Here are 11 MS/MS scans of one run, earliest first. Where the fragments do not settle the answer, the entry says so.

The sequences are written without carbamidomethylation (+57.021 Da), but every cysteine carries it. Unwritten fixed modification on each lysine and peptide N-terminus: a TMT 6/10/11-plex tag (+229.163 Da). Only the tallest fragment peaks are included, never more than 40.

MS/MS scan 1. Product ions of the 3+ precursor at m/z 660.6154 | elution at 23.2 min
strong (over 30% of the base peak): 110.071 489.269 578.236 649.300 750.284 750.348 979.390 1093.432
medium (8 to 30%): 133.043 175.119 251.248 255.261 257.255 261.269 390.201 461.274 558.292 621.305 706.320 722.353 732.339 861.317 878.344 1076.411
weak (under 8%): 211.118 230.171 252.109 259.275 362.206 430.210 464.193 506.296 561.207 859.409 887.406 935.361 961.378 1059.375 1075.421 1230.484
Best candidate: CVCTHNTQGDNCER
Probability: 0.99
Molecular formula: C72[13C]4H123N26[15N]O29S3
Intensity explained: 86%
Ion assignments: imm(H) 110.07, b_4 750.35, b_3 649.30, y_9 1093.43, y_8 979.39, y_6 750.28, y_4 578.24, b_2 489.27, a_4 722.35, y_7 878.34, b_1 390.20, y_7-NH3 861.32, y_9-NH3 1076.41, y_1 175.12, a_3 621.31, b_4-H2O 732.34, imm(C(cam)) 133.04, a_2 461.27, intact tag 230.17, y_10 1230.48, y_4-NH3 561.21, a_1 362.21, a_5 859.41, b_5 887.41, y_9-H2O 1075.42, y_3 464.19, y_8-H2O 961.38, HN internal 252.11

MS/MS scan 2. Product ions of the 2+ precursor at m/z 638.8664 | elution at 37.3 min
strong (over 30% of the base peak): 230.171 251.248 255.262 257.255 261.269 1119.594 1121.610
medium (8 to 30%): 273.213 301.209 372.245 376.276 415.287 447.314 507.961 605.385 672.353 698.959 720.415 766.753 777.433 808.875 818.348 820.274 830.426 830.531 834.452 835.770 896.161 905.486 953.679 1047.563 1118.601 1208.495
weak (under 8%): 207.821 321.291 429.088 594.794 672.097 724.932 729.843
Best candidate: AAAGGDSAAK
Probability: 0.99
Molecular formula: C48[13C]8H95N13[15N]2O18
Intensity explained: 27%
Ion assignments: intact tag 230.17, y_4 605.39, b_6 672.35, b_2 372.25, b_1 301.21, y_1 376.28, a_1 273.21, y_7 834.45, y_8 905.49, b_8 830.43, y_6 777.43, y_5 720.42, a_3 415.29, y_2 447.31

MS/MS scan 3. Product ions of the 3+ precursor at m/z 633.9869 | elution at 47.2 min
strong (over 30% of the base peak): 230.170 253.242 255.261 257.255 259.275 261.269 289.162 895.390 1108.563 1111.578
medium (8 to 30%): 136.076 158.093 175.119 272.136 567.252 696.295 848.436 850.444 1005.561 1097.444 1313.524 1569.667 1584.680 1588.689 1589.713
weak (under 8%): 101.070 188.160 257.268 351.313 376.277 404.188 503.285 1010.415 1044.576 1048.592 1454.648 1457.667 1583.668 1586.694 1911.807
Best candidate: KSESDAQEYDGGR
Probability: 0.99
Molecular formula: C73[13C]8H128N20[15N]2O30
Intensity explained: 32%
Ion assignments: y_3 289.16, intact tag 230.17, y_8 895.39, y_12 1313.52, y_5 567.25, b_5 1005.56, y_1-NH3 158.09, y_6 696.30, y_10 1097.44, imm(Y) 136.08, y_1 175.12, y_3-NH3 272.14, y_9 1010.42, b_5(2+) 503.29, y_4 404.19, imm(Q) 101.07

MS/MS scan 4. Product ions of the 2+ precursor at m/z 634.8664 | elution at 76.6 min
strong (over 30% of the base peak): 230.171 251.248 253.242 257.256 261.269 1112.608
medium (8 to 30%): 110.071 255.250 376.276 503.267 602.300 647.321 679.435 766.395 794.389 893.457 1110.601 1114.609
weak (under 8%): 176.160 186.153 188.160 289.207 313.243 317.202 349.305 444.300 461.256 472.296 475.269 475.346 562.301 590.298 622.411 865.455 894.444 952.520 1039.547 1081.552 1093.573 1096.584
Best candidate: SGSEGFVK
Probability: 0.90
Molecular formula: C51[13C]8H95N11[15N]2O17
Intensity explained: 22%
Ion assignments: intact tag 230.17, y_1 376.28, b_6 794.39, a_6 766.40, y_4 679.44, b_5 647.32, b_7 893.46, b_4 590.30, y_2 475.35, b_1 317.20, b_3 461.26, a_4 562.30, a_1 289.21, y_3 622.41

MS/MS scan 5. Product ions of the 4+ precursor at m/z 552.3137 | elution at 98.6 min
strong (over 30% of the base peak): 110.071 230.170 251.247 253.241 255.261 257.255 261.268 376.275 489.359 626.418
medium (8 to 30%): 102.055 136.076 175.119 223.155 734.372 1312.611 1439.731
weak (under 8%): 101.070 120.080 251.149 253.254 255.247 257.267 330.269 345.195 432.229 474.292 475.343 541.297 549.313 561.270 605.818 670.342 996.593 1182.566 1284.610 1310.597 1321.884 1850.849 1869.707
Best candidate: DSEKYEQELHLK
Probability: 0.99
Molecular formula: C90[13C]12H163N20[15N]3O30
Intensity explained: 44%
Ion assignments: y_2 489.36, imm(H) 110.07, y_1 376.28, intact tag 230.17, y_3 626.42, imm(Y) 136.08, b_8(2+) 734.37, imm(E) 102.06, b_3 561.27, b_5(2+) 541.30, b_6(2+) 605.82, b_1 345.20, imm(Q) 101.07, b_2 432.23, y_6 996.59

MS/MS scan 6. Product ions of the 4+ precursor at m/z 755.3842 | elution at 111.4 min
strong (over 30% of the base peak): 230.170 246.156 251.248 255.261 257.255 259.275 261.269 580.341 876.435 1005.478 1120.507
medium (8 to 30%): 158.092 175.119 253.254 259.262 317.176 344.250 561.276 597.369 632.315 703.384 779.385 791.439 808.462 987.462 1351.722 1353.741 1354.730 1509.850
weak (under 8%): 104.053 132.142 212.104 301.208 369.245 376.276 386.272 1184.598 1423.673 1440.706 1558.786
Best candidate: RPNPNMEGSVETKDEPFAWEAR
Probability: 0.99
Molecular formula: C126[13C]8H206N34[15N]2O41S
Intensity explained: 44%
Ion assignments: y_7 876.44, y_8 1005.48, intact tag 230.17, b_3-NH3 580.34, y_9 1120.51, y_2 246.16, y_1 175.12, y_8-H2O 987.46, y_4 561.28, b_5 808.46, b_5-NH3 791.44, y_5 632.32, y_6 779.39, y_1-NH3 158.09, b_3 597.37, ETKD internal 703.38, b_1 386.27, b_11-NH3 1423.67, b_11 1440.71, imm(M) 104.05

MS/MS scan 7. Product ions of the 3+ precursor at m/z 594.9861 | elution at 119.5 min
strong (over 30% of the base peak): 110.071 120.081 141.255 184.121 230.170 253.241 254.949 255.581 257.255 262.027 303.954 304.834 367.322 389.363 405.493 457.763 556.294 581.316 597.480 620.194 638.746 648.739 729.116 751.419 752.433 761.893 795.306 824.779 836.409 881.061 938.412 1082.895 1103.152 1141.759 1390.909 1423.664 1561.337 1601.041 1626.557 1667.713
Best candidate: SYTLGPVASSDLSTR
Probability: 0.60
Ion assignments: b_5 751.42, intact tag 230.17, b_3 581.32, y_8 836.41

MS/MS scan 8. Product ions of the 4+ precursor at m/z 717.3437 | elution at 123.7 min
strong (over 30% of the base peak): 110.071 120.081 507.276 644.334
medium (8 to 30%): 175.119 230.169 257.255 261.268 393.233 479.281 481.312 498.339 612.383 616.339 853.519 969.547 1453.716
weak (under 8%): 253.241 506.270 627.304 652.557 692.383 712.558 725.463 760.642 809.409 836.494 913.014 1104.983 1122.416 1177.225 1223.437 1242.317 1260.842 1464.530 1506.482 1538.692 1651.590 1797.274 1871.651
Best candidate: YNHFNDGGDFGCREDQINPLLR
Probability: 0.90
Molecular formula: C121[13C]4H185N36[15N]O39S
Intensity explained: 78%
Ion assignments: b_2 507.28, imm(H) 110.07, imm(F) 120.08, b_3 644.33, a_3 616.34, y_1 175.12, y_7 853.52, a_2 479.28, y_4 498.34, b_1 393.23, intact tag 230.17, y_5 612.38, y_4-NH3 481.31, y_12-NH3 1453.72, y_6 725.46, b_3-NH3 627.30, y_7-NH3 836.49, y_13(2+) 809.41

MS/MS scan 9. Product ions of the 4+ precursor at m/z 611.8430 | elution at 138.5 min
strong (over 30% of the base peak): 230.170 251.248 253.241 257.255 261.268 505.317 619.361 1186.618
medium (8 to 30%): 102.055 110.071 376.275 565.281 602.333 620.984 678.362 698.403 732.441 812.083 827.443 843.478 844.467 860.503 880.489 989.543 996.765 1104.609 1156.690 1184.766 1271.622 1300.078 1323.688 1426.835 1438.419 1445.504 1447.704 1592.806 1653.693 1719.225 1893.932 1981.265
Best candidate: RLESELNDLREQLNEK
Probability: 0.99
Molecular formula: C98[13C]8H180N28[15N]2O35
Intensity explained: 35%
Ion assignments: y_3 619.36, intact tag 230.17, b_8 1186.62, y_2 505.32, b_5-NH3 827.44, y_1 376.28, y_4 732.44, b_5 844.47, y_6 989.54, b_4-NH3 698.40, imm(E) 102.06, y_5 860.50, y_3-NH3 602.33, y_5-NH3 843.48

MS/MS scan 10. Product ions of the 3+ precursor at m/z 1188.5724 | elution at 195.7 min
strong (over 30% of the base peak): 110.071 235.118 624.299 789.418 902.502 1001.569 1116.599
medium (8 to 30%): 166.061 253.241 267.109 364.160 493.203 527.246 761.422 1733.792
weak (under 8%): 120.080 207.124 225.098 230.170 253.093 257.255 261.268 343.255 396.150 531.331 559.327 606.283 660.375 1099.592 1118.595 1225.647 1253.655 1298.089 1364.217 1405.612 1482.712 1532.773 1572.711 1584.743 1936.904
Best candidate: LSETEIVDHSEDFVGSQATNYGAFLPHEEL
Probability: 0.90
Molecular formula: C155[13C]4H236N37[15N]O55
Intensity explained: 82%
Ion assignments: b_8 1116.60, b_5 789.42, b_6 902.50, imm(H) 110.07, y_5 624.30, PH internal 235.12, b_7 1001.57, y_4 527.25, PHE internal 364.16, HE internal 267.11, a_5 761.42, PHEE internal 493.20, y_5-H2O 606.28, b_12 1584.74, DH internal 253.09, imm(F) 120.08, PH-CO internal 207.12, intact tag 230.17, b_1 343.26, b_4 660.38, HS internal 225.10, HEE internal 396.15, b_3 559.33, b_9 1253.66, a_3 531.33

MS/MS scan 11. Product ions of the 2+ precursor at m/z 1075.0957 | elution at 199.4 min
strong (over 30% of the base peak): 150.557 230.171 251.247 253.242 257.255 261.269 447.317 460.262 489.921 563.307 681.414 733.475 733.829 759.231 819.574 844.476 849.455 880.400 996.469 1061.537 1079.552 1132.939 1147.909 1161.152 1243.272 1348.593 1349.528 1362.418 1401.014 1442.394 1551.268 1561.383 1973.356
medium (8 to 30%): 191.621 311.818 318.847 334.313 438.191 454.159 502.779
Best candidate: ETFIETELIYAYAK
Probability: 0.90
Molecular formula: C96[13C]8H159N17[15N]2O29
Intensity explained: 19%
Ion assignments: b_5 849.46, b_7 1079.55, b_7-H2O 1061.54, intact tag 230.17, y_5 844.48, b_2 460.26, y_4 681.41, y_2 447.32

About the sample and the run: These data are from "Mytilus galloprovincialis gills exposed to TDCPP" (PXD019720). The sample originates from Mytilus galloprovincialis. The sample: run type: fraction series; material: gills; mixed conditions: control, solvent control (acetone) and TDCPP 10 µg/L at 7 and 28 days; extract: high pH reversed-phase peptide fraction; fraction: fraction 4. Digest: trypsin. Instrument | LTQ Orbitrap Elite.